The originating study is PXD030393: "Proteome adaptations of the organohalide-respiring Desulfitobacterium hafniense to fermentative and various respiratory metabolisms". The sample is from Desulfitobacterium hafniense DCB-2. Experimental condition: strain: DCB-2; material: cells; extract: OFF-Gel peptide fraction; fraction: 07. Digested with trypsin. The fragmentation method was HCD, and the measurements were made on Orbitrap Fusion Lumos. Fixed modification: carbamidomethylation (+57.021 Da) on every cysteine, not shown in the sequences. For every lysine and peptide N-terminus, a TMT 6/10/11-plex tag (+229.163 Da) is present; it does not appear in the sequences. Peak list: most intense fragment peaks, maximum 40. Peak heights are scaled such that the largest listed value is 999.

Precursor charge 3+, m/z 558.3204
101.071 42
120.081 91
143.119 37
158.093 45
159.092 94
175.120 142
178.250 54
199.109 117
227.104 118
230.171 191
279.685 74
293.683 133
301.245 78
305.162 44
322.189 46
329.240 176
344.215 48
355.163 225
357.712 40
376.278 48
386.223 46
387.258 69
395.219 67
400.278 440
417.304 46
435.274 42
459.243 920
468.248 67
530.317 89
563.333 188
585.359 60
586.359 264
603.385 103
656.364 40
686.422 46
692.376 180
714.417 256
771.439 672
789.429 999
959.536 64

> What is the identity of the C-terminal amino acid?
R, arginine.

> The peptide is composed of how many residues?
It contains 12 residues.

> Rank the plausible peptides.
VAWQGIPEQLFR (almost certain, 99%)

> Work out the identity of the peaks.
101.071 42 immonium Q
120.081 91 immonium F
143.119 37 unknown
158.093 45 y1-NH3
159.092 94 immonium W
175.120 142 y1
178.250 54 unknown
199.109 117 int PE-CO
227.104 118 int PE
230.171 191 whole tag
279.685 74 unknown
293.683 133 unknown
301.245 78 a1
305.162 44 y2-NH3
322.189 46 y2
329.240 176 b1
344.215 48 unknown
355.163 225 int PEQ
357.712 40 unknown
376.278 48 unknown
386.223 46 unknown
387.258 69 unknown
395.219 67 y6^2
400.278 440 b2
417.304 46 unknown
435.274 42 y3
459.243 920 unknown
468.248 67 int IPEQ
530.317 89 unknown
563.333 188 y4
585.359 60 unknown
586.359 264 b3
603.385 103 unknown
656.364 40 unknown
686.422 46 a4
692.376 180 y5
714.417 256 b4
771.439 672 b5
789.429 999 y6
959.536 64 y8

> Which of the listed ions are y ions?
y1, y2, y3, y4, y5, y6 and y8.

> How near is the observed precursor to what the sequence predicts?
The deviation from the calculated m/z of 558.3173 is +5.6 ppm.

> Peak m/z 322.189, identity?
Peak m/z 322.189 -> y2: the last 2 residues (FR), charge 1+.